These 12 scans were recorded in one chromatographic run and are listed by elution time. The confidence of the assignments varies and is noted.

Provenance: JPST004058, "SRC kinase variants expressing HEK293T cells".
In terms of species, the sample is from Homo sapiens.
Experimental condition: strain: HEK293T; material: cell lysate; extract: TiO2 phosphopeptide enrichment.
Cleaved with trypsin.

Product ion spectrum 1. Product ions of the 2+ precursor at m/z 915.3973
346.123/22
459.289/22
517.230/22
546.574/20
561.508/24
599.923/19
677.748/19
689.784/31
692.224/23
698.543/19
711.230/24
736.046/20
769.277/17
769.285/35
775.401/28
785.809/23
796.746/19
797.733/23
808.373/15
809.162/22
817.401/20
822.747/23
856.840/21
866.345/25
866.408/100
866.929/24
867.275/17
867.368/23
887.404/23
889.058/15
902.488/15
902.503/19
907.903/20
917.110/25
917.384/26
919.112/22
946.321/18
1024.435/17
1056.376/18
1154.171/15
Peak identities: 866.41: prec-H3PO4++, 346.12: internal EES, 459.29: y4+, 517.23: b5+, 677.75: b12-NH3++, 1056.38: b9+, 902.49: y8+
Matches:
1. KADSDS[+79.9663]EDKGEESKPK (possible, 60%)
2. KADS[+79.9663]DSEDKGEESKPK (unlikely, 20%)
Positional isomers that this scan does not fully resolve.
Protein match: Chromobox protein homolog 1 (CBX1, P83916)

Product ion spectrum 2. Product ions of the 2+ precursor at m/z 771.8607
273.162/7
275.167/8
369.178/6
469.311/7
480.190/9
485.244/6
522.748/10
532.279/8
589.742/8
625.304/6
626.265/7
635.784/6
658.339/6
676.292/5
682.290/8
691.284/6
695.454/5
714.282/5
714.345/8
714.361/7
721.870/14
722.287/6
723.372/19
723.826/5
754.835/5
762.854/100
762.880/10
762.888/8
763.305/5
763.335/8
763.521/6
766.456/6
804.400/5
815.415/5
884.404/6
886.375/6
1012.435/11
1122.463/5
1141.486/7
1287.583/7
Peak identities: 762.85: prec-H2O++, 1012.44: b7+, 763.34: prec-NH3++, 275.17: y2+, 626.27: b9-NH3++, 1122.46: b8-H2O+
Matches:
1. EVY[+79.9663]RQQQQQQK (possible, 60%)

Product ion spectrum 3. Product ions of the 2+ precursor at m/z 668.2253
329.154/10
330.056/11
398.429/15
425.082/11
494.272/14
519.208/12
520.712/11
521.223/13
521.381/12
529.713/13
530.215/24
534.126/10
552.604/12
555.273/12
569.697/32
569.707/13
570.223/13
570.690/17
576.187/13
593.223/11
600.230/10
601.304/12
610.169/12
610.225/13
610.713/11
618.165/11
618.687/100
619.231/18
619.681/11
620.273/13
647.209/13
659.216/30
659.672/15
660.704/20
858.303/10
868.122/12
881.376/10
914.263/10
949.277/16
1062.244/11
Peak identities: 659.22: prec-H2O++, 619.23: prec-H3PO4++, 949.28: y7+, 610.71: y9++
Matches:
1. DRDGY[+79.9663]SY[+79.9663]GSR (unlikely, 25%)
2. DRDGY[+79.9663]S[+79.9663]YGSR (unlikely, 10%)
3. DRDGYS[+79.9663]Y[+79.9663]GSR (unlikely, 10%)
4. DRDGY[+79.9663]SYGS[+79.9663]R (unlikely, 5%)
Positional isomers that this scan does not fully resolve.

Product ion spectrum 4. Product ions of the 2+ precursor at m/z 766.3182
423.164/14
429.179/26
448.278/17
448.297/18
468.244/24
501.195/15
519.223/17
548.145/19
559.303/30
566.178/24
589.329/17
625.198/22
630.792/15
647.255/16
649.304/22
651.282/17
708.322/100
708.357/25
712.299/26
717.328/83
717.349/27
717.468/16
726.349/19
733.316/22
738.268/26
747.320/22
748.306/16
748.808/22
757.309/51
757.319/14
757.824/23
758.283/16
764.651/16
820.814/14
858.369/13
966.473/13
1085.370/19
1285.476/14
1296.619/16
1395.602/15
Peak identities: 717.33: prec-H3PO4++, 757.31: prec-H2O++, 559.30: y5-H2O+, 429.18: b9-H3PO4++, 548.15: b5-H2O+, 448.28: y4+, 966.47: y9+
Matches:
1. HS[+79.9663]SSSSQSSEISTK (unlikely, 25%)
2. HSS[+79.9663]SSSQSSEISTK (unlikely, 15%)
3. HSSSS[+79.9663]SQSSEISTK (unlikely, 10%)
4. HSSS[+79.9663]SSQSSEISTK (unlikely, 10%)
Positional isomers that this scan does not fully resolve.

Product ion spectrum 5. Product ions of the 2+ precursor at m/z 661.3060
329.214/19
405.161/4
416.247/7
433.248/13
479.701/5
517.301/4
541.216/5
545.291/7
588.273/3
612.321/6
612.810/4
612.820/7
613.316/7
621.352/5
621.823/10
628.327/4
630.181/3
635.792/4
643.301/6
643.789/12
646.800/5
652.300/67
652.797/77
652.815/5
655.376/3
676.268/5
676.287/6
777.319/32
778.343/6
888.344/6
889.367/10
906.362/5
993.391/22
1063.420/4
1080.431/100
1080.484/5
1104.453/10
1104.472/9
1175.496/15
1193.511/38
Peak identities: 1080.43: y9+, 652.80: prec-NH3++, 652.30: prec-H2O++, 1193.51: y10+, 777.32: y6+, 993.39: y8+, 329.21: b3+, 1175.50: b10+, 433.25: y4+, 889.37: b7+, 1104.45: b9+, 416.25: b4+, 545.29: b5+, 612.82: prec-H3PO4++ 13C, 612.32: prec-H3PO4++, 888.34: y7-H2O+, 676.27: y5+, 479.70: b8-H2O++, 906.36: y7+, 628.33: b6-H2O+, 405.16: internal SSET, 517.30: a5+
Matches:
1. KLSSETY[+79.9663]SQAK (confident, 99%)
Error: +0.9 ppm | Protein match: RNA cytosine C(5)-methyltransferase NSUN2 (NSUN2, Q08J23)

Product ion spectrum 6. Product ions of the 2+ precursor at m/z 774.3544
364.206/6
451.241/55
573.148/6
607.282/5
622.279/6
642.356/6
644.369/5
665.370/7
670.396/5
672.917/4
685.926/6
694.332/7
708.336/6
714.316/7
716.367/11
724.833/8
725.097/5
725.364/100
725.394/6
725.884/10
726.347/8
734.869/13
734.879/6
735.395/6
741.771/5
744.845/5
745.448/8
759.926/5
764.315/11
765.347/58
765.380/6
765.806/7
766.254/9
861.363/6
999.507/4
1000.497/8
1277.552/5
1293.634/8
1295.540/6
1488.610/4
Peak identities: 725.36: prec-H3PO4++, 765.35: prec-H2O++, 451.24: b4-H3PO4+, 1293.63: y13-H3PO4+, 861.36: b8+, 364.21: b3-H2O+
Matches:
1. RPQS[+79.9663]PGASPSQAER (possible, 50%)
2. RPQSPGAS[+79.9663]PSQAER (unlikely, 5%)
Positional isomers that this scan does not fully resolve.

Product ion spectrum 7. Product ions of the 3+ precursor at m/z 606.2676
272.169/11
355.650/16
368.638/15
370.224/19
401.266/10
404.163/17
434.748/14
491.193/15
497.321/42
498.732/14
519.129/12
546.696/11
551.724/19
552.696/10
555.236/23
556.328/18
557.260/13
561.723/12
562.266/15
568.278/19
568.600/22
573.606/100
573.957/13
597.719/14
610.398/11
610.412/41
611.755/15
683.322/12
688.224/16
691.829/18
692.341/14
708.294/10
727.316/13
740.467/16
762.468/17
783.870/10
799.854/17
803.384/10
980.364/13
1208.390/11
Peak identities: 573.61: prec-H3PO4+++, 497.32: y4+, 370.22: y6++, 691.83: y12-H3PO4++, 611.76: b11-H3PO4++, 434.75: y7++, 980.36: b9-H3PO4+, 272.17: y2+, 610.40: y5+
Matches:
1. HQAS[+79.9663]DSENEELPKPR (possible, 50%)
2. HQASDS[+79.9663]ENEELPKPR (unlikely, 35%)
Positional isomers that this scan does not fully resolve.
Protein match: Protein IWS1 homolog (IWS1, Q96ST2)

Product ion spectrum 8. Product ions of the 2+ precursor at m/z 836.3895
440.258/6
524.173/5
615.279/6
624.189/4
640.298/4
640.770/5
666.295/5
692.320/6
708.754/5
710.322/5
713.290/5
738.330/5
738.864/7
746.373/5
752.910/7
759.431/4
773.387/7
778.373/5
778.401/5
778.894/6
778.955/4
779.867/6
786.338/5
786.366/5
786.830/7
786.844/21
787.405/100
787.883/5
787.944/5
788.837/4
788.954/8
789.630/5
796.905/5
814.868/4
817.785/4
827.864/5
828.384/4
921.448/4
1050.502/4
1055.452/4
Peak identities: 787.41: prec-H3PO4++, 440.26: b4-H3PO4+, 692.32: b12++, 827.86: prec-NH3++, 710.32: b6+, 746.37: y6+, 1055.45: b9+
Matches:
1. TRLS[+79.9663]TASEETVQNR (likely, 65%)
2. T[+79.9663]RLSTASEETVQNR (unlikely, 10%)
3. TRLST[+79.9663]ASEETVQNR (unlikely, 10%)
4. TRLSTAS[+79.9663]EETVQNR (unlikely, 5%)
Positional isomers that this scan does not fully resolve.
Protein match: WD repeat-containing protein 62 (WDR62, O43379)

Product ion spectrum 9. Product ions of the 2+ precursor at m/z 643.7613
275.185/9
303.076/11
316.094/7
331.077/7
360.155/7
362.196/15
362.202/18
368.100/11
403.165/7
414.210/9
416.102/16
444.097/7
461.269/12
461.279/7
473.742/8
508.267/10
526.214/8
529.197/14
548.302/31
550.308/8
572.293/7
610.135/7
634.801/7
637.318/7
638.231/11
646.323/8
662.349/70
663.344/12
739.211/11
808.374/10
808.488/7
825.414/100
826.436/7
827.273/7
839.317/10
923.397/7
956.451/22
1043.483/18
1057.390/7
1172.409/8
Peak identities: 825.41: y7+, 662.35: y6+, 548.30: y5+, 956.45: y8+, 362.20: y3+, 1043.48: y9+, 461.27: y4+, 739.21: b5+, 303.08: a2+, 808.37: y7-NH3+, 444.10: b3-H2O+
Matches:
1. Y[+79.9663]SMYNSVSQK (confident, 99%)
Error: +2.4 ppm | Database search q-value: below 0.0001 | Protein match: Cap-specific mRNA (nucleoside-2'-O-)-methyltransferase 1 (CMTR1, Q8N1G2)

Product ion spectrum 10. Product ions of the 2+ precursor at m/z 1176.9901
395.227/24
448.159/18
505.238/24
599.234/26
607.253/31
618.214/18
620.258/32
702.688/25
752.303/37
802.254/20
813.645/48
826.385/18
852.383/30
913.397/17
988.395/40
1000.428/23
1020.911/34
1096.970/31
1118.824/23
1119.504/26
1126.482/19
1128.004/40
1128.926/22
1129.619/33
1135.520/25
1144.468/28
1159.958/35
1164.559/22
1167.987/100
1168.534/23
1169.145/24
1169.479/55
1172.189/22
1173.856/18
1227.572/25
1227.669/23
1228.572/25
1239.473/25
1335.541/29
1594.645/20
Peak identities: 1167.99: prec-H2O++, 1128.00: prec-H3PO4++, 1096.97: y20++, 1335.54: b12-H2O+, 1228.57: y11+ 13C, 1227.57: y11+, 505.24: y4+, 1000.43: y9+, 802.25: b7+, 618.21: b6-NH3+, 826.39: y7+, 913.40: y8+
Matches:
1. C[+57.0215]GTQTSS[+79.9663]PQVLNSSASYSENR (possible, 55%)
2. C[+57.0215]GTQTS[+79.9663]SPQVLNSSASYSENR (unlikely, 20%)
3. C[+57.0215]GTQT[+79.9663]SSPQVLNSSASYSENR (unlikely, 10%)
Positional isomers that this scan does not fully resolve.
Protein match: Zinc finger and BTB domain-containing protein 44 (ZBTB44, Q8NCP5)

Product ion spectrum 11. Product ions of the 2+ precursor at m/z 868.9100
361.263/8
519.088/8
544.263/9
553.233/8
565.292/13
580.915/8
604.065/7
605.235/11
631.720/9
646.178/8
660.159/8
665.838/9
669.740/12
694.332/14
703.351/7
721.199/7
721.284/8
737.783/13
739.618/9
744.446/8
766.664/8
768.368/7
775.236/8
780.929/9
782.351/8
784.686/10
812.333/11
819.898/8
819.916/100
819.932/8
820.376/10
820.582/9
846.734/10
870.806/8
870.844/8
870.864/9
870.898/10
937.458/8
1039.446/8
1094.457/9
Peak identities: 819.92: prec-H3PO4++, 694.33: b5+, 782.35: y12-NH3++, 703.35: y5+
Matches:
1. RKS[+79.9663]ELPQDVY[+79.9663]TIK (possible, 55%)

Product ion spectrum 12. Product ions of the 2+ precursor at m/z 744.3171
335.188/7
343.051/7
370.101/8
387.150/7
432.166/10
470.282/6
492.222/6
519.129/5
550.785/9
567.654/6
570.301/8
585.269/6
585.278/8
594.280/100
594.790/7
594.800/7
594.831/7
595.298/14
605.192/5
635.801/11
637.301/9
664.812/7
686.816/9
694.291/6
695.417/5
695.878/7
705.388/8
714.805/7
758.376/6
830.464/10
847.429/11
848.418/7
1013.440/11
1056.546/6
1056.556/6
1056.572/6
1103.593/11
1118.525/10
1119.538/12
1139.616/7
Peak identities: 594.28: y11-H3PO4++, 847.43: y7+, 1118.53: y10+, 370.10: b3+, 387.15: internal PSSD
Matches:
1. TTS[+79.9663]PSSDTDLLDR (probable, 85%)
Error: +0.5 ppm | Protein match: PHD finger protein 12 (PHF12, Q96QT6)